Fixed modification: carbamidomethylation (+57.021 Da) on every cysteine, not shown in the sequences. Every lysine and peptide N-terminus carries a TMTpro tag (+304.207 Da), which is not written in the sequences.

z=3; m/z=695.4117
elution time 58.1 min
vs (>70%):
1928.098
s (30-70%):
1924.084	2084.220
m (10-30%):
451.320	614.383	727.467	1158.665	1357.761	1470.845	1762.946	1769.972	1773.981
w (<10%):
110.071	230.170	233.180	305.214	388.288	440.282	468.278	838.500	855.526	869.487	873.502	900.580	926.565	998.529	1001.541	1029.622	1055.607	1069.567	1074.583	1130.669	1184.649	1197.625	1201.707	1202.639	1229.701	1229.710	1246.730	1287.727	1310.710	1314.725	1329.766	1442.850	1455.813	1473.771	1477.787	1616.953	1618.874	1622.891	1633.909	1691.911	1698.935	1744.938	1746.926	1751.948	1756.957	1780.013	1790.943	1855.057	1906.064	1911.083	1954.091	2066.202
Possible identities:
#1 YKEEAQLYK (confidence 0.99)
Modifications: only the fixed ones
Calculated mass: 2083.2135 Da
Share of listed intensity explained: 39%
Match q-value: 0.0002
Species: Rattus norvegicus
Order taken from the database: none
Marked peaks: 305.21 (whole tag) | 440.28 (a1) | 451.32 (y1) | 468.28 (b1) | 614.38 (y2) | 727.47 (y3) | 838.50 (y4-NH3) | 855.53 (y4) | 900.58 (b2) | 926.57 (y5) | 1029.62 (b3) | 1055.61 (y6) | 1130.67 (a4) | 1158.67 (b4) | 1184.65 (y7) | 1201.71 (a5) | 1229.70 (b5) | 1329.77 (a6) | 1357.76 (b6) | 1442.85 (a7) | 1470.85 (b7) | 1616.95 (y8) | 1633.91 (b8) | 2084.22 (p)

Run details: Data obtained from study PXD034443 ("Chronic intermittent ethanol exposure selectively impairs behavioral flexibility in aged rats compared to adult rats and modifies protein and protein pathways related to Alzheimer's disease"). The analysed material came from Rattus norvegicus. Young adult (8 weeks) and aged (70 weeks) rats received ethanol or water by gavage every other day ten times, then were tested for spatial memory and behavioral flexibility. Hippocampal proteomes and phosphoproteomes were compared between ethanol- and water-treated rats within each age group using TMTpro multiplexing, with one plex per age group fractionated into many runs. Recorded for this sample: material: hippocampus; time: young adult (8 weeks old at start); tmt mix: ethanol gavage and water gavage rats; fraction: 7. Cleaved with trypsin. For these measurements the instrument was Q Exactive HF.